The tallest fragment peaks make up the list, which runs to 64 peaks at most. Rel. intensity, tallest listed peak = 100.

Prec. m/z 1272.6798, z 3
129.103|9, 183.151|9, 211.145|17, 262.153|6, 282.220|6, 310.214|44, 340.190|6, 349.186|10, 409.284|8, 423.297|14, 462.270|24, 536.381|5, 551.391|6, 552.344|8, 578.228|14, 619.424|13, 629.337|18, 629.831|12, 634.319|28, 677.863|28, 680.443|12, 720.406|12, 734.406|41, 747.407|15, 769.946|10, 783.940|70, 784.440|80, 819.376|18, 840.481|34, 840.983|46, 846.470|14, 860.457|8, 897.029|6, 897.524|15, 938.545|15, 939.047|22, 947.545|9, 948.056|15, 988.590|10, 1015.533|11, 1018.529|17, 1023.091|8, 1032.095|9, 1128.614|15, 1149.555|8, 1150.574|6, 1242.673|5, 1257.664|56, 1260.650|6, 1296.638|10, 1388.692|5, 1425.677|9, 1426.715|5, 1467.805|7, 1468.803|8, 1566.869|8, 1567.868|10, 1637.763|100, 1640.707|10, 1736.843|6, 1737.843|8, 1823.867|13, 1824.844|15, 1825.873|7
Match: AMEM(+15.99)VKPVLLEPLVLLTVSVPDEFMGDVIGDLSSR
Estimated confidence: 0.65
Other candidates: AM(+15.99)EMVKPVLLEPLVLLTVSVPDEFMGDVIGDLSSR (confidence 0.30)
Taxon: Nitratidesulfovibrio vulgaris
Measured neutral mass: 3815.018 Da
Peaks accounted for, taking the likeliest candidate: [(183.151, "int PL-CO"), (211.145, "int PL"), (262.153, "y2"), (310.214, "int PVL"), (340.190, "int LEP"), (349.186, "y3"), (423.297, "int PVLL"), (462.270, "y4"), (536.381, "int PLVLL"), (552.344, "int PVLLE"), (578.228, "b5"), (629.337, "b11^2"), (634.319, "y6"), (677.863, "b12^2"), (734.406, "b13^2"), (747.407, "y7"), (783.940, "b14^2"), (784.440, "b14^2+i"), (819.376, "y15^2"), (840.481, "b15^2"), (840.983, "b15^2+i"), (846.470, "y8"), (897.029, "b16^2"), (938.545, "b17-H2O^2"), (939.047, "b17-NH3^2"), (947.545, "b17^2"), (1015.533, "b9"), (1018.529, "y10"), (1032.095, "b19-NH3^2"), (1128.614, "b10"), (1149.555, "y11"), (1257.664, "b11"), (1296.638, "y12"), (1425.677, "y13"), (1467.805, "b13"), (1468.803, "b13+i"), (1566.869, "b14"), (1567.868, "b14+i"), (1637.763, "y15"), (1736.843, "y16"), (1737.843, "y16+i"), (1823.867, "y17")]

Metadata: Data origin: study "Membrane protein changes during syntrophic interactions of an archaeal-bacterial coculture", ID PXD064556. The study's record names Nitratidesulfovibrio vulgaris str. Hildenborough and Methanococcus maripaludis S2. Recorded for this sample: material: whole cells; medium: CCMA medium, anaerobic, 37 °C; time: stationary phase. The protease used was trypsin. The instrument in this experiment was Orbitrap Exploris 480; ions were fragmented by HCD.